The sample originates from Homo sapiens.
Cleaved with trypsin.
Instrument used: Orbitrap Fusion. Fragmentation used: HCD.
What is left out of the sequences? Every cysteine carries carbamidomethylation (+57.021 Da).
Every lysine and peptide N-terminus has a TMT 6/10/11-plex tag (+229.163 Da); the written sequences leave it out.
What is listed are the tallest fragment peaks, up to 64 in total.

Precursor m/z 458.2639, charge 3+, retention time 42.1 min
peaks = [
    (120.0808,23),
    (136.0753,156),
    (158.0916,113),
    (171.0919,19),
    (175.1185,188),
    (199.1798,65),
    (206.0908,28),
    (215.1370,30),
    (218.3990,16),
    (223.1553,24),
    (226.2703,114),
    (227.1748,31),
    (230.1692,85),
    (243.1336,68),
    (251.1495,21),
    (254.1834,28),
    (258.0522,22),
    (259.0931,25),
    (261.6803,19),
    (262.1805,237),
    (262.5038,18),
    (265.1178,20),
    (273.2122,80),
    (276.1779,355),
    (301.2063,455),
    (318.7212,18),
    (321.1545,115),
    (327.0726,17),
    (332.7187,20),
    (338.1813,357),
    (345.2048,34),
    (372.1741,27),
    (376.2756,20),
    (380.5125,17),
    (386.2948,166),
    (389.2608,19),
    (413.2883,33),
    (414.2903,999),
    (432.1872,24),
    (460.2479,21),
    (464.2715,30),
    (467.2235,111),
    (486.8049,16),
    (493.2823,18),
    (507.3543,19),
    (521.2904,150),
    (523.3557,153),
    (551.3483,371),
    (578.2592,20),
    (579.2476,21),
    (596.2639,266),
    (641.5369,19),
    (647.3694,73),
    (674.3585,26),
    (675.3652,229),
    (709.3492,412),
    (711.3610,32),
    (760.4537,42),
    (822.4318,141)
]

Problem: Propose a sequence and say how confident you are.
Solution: ALHLLEEYR 99%

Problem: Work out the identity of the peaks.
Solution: 136.0753 is Y immonium; 158.0916 is y1-NH3; 175.1185 is y1; 199.1798 is internal-LL-CO; 215.1370 is internal-LE-CO; 223.1553 is internal-LH-CO; 227.1748 is internal-LL; 230.1692 is intact tag; 243.1336 is internal-LE; 251.1495 is internal-LH; 259.0931 is internal-EE; 273.2122 is a1; 276.1779 is b3 2+; 301.2063 is b1; 321.1545 is y2-NH3; 332.7187 is b4 2+; 338.1813 is y2; 372.1741 is internal-LEE; 386.2948 is a2; 389.2608 is b5 2+; 414.2903 is b2; 467.2235 is y3; 523.3557 is a3; 551.3483 is b3; 578.2592 is y4-H2O; 596.2639 is y4; 709.3492 is y5; 822.4318 is y6

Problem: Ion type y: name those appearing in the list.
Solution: y1, y2, y3, y4, y5 and y6.

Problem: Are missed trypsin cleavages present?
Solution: There are none.

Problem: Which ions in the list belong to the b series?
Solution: b1, b2, b3, b4 and b5.